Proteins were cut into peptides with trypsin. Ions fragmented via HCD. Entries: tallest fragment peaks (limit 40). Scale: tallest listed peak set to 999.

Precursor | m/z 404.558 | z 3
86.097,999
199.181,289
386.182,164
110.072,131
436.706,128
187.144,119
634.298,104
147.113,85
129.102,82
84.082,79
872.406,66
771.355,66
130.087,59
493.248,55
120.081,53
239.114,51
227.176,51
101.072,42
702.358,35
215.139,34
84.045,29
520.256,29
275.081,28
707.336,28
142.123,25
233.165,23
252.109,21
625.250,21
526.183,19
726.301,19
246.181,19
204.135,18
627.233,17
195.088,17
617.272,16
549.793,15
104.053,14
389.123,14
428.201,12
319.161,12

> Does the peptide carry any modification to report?
Yes. Reportable: carbamidomethylation on C7.

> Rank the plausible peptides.
LIITHNC[Carbamidomethyl]NVK (99%)

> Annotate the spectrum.
84.082 (imm. K-17), 86.097 (imm. L/I), 110.072 (imm. H), 129.102 (y(1)-18), 130.087 (y(1)-17), 147.113 (y(1)), 187.144 (internal IT-28), 199.181 (a(2)), 215.139 (internal IT), 227.176 (b(2)), 239.114 (internal TH), 246.181 (y(2)), 252.109 (internal HN), 275.081 (internal NC[Carbamidomethyl]), 386.182 (y(6)^2), 389.123 (internal NC[Carbamidomethyl]N), 436.706 (y(7)^2), 493.248 (y(8)^2), 520.256 (y(4)), 526.183 (internal HNC[Carbamidomethyl]N), 549.793 (y(9)^2), 617.272 (y(5)-17), 634.298 (y(5)), 771.355 (y(6)), 872.406 (y(7))

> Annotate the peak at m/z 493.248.
That peak, m/z 493.248, is y(8)^2: the last 8 residues (ITHNCNVK), charge 2+.

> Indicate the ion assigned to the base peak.
Ion: imm. L/I. m/z: 86.097. Corresponds to the immonium ion of leucine or isoleucine.

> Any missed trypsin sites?
There are none.